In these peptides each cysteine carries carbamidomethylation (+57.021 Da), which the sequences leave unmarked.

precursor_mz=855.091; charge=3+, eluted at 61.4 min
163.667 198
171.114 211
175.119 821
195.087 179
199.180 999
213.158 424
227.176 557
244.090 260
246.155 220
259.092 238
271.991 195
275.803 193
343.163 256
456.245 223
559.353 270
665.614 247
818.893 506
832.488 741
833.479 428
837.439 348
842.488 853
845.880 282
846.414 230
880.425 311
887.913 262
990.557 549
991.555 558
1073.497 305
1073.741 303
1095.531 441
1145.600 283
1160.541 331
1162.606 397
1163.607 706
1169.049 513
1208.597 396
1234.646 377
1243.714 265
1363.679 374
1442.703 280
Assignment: LLFSSELHGHSFSQLCGHITHR
Certainty: fairly high, 90%
Alternative assignments: none found
Mods: only the fixed ones
Explained intensity: 33%
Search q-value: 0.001
Taxon: Homo sapiens
Peptide ends: one end was not made by the enzyme
Stretches of unproven order: S4-H8, G9-S11, F12-S13, Q14-L15, C16-H21
Annotated peaks:
| m/z | ion |
|---|---|
| 175.119 | y1 |
| 199.180 | a2 |
| 227.176 | b2 |
| 818.893 | y14(2+) |
| 880.425 | y7 |
| 1095.531 | y19(2+) |
| 1160.541 | y20-NH3(2+) |
| 1169.049 | y20(2+) |
| 1208.597 | b11 |
| 1442.703 | b13 |

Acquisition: Species sampled: Homo sapiens. The sample: material: retinal pigment epithelium, organelle-enriched fraction; clinical group: no AMD (Minnesota Grading System stage 1). Protease: trypsin. Recorded on Orbitrap Fusion Lumos.